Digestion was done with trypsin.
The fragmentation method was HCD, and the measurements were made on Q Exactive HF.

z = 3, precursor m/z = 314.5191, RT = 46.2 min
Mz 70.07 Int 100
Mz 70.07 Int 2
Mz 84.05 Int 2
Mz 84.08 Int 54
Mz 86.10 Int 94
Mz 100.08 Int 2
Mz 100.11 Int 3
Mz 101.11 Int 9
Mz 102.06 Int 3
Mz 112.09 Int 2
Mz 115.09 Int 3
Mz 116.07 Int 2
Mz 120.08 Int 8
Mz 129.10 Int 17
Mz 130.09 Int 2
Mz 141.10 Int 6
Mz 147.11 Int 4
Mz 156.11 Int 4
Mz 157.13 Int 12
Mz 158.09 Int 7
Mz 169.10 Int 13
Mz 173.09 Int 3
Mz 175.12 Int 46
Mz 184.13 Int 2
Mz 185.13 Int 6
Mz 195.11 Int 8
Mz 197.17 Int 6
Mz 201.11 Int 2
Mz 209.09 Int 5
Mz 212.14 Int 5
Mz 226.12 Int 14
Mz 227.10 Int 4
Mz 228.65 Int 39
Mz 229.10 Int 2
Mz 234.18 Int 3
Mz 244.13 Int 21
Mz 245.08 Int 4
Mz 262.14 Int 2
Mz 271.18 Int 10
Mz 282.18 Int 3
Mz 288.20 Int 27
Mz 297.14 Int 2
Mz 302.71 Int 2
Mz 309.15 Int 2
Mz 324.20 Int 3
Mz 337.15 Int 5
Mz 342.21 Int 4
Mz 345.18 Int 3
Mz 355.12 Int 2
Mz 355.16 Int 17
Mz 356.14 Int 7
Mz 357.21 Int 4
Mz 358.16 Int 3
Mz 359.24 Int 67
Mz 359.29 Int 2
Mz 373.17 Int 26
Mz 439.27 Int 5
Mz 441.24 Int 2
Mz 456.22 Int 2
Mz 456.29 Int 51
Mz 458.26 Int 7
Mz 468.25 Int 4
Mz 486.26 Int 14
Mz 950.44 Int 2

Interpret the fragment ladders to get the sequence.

With m/z 314.5191 and charge 3+, the precursor has a neutral mass of 940.535 Da.

y-ion ladder, read starting at the C-terminus, from H2O plus a proton (19.018):
y1 175.12: +156.10 = R
y2 288.20: +113.08 = L/I
y3 359.24: +71.04 = A
y4 456.29: +97.05 = P
From the last y ion up to MH+: 485.25 = unidentified residues

Start at 1.007 (a proton) and follow the b series from the N-terminus:
b2 244.13: +243.12 = a gap consistent with D + K, or R + S
b3 373.17: +129.04 = E
b4 486.26: +113.09 = L/I

Together the steps give <243.12>ELPALR, with each open stretch written as its mass. L = Leu or Ile.

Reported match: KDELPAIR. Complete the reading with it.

Gap 243.12 -> KD (243.122)
Calculated mass 940.534 Da; observed 940.535 Da.

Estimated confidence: 99%
Labelled peaks:
- P immonium, 70.07
- L/I immonium, 86.10
- y(3)+, 359.24
- K-NH3 immonium, 84.08
- y(4)+, 456.29
- y(1)+, 175.12
- y(4)++, 228.65
- y(2)+, 288.20
- b(3)+, 373.17
- b(2)+, 244.13
- b(3)-H2O+, 355.16
- b(4)+, 486.26
- b(2)-H2O+, 226.12
- internal PA, 169.10
- internal AI-CO, 157.13
- y(2)-NH3+, 271.18
- a(1)+, 101.11
- b(3)-NH3+, 356.14
- a(4)+, 458.26
- y(1)-NH3+, 158.09
- internal PA-CO, 141.10
- internal AI, 185.13
- y(4)-NH3+, 439.27
- internal DE, 245.08
- b(2)-NH3+, 227.10
- b(4)-H2O+, 468.25
- y(3)-NH3+, 342.21
- internal LPA, 282.18
- internal DEL, 358.16
- a(3)+, 345.18
- E immonium, 102.06
- R-NH3 immonium, 112.09
- E-H2O immonium, 84.05